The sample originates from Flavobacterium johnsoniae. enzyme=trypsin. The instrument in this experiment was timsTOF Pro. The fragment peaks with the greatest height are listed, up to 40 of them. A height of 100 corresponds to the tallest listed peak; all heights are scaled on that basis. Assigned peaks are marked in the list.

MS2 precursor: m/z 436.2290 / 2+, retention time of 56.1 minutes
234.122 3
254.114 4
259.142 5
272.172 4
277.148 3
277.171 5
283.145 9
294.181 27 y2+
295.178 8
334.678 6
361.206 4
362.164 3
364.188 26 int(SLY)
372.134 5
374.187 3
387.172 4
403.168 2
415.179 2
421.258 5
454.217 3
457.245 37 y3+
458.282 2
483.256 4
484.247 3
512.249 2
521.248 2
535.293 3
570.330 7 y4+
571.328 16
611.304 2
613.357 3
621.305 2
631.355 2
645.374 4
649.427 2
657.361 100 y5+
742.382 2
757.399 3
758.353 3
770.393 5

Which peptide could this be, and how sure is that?
1) DVSLYFK	0.90